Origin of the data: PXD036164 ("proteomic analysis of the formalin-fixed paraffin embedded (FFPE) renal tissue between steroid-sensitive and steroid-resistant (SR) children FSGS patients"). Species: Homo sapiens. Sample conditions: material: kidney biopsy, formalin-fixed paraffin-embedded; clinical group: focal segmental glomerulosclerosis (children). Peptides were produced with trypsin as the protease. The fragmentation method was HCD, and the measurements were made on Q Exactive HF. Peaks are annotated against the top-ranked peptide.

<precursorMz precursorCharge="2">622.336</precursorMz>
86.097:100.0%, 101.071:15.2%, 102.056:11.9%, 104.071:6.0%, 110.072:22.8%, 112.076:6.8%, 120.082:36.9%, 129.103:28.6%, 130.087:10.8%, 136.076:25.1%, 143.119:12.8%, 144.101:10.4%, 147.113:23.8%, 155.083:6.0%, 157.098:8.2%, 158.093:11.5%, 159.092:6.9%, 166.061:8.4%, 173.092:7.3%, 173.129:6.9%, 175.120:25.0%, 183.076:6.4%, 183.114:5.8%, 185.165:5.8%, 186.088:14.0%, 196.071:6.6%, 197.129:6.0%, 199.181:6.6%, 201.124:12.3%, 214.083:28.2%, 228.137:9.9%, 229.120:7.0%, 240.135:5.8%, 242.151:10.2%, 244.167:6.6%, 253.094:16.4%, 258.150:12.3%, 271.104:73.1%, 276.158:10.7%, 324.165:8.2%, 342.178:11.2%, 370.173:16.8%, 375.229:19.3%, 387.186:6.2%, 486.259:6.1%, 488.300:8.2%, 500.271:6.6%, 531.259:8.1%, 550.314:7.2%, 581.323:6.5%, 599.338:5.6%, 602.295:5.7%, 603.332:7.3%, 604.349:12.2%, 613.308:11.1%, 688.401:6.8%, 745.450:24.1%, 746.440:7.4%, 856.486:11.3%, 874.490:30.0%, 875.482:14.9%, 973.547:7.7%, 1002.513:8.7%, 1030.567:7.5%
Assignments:
- y1 +K, 147.113
- y2 +E, 276.158
- y3 +V, 375.229
- y7, 745.450
- y8 +E, 874.490
- y9 +V, 973.547
- y10 +G, 1030.567
- b2 +(fo)-NA, 214.083
- b3 +G, 271.104
- b4 +V, 370.173
- y1-18, 129.103
- y1-17, 130.087
- y2-18, 258.150
- y8-18, 856.486
- b2-18, 196.071
- b3-18, 253.094
- a2, 186.088
- a4, 342.178
- GV internal, 157.098
- SL-28 internal, 173.129
- SL-18 internal, 183.114
- SL internal, 201.124
- AGV internal, 228.137
- VE internal, 229.120
- EGSL internal, 387.186
- imm. L/I, 86.097
- imm. E, 102.056
Assignment: (fo)-NAGVEGSLIVEK
Assignment confidence: 85%
Close rivals: something unlisted (confidence 15%)
Modifications: formylation on the N-terminus; Calculated monoisotopic mass: 1242.6456 Da; Explained intensity: 58%; Bond coverage: 7 of 11; Organism: Homo sapiens; Residues the ladder does not order: N1-A2, G6-I9